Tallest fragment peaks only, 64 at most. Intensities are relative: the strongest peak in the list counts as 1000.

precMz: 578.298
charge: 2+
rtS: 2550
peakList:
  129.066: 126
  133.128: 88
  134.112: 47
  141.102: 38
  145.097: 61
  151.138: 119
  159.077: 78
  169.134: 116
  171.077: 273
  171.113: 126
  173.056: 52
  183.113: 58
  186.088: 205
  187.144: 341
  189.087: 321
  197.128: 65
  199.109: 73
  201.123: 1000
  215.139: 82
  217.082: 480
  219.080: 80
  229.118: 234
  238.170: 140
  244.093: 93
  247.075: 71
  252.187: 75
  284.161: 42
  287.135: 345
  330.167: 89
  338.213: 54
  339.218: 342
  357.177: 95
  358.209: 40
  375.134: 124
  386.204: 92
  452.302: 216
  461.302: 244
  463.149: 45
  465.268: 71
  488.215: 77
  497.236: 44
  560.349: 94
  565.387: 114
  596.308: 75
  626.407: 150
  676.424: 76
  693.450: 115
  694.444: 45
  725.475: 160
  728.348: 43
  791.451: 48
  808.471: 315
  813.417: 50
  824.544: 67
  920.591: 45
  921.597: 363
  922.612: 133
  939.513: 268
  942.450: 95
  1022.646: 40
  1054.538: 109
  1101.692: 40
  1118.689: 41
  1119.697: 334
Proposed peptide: TDMDQIITSK(+4) (confident, 99%)
PTMs: a SILAC label on K10 | Formula: C47H78[2H]4N12O19S | Calculated mass: 1154.5791 Da | Share of listed intensity explained: 34% | Cleavages seen: 9 of 9 | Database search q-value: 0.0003 | Organism: Homo sapiens
Ion assignments: 217.082 -> b2 | 339.218 -> y3 | 189.087 -> a2 | 808.471 -> y7 | 939.513 -> y8 | 452.302 -> y4 | 238.170 -> y2 | 375.134 -> int. MDQ | 151.138 -> y1 | 693.450 -> y6 | 565.387 -> y5 | 1054.538 -> y9 | 357.177 -> int. DQI | 133.128 -> y1-H2O | 488.215 -> int. MDQI | 676.424 -> y6-NH3 | 791.451 -> y7-NH3 | 134.112 -> y1-NH3 | 463.149 -> b4

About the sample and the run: The sample under study is from Homo sapiens. Conditions of this sample: strain: HAP1; material: cells; dose: 5 µM; time: 4 hours; extract: diGly (ubiquitin remnant) peptide enrichment. Digestion enzyme: trypsin. Spectra from Q Exactive Plus, fragmentation method HCD.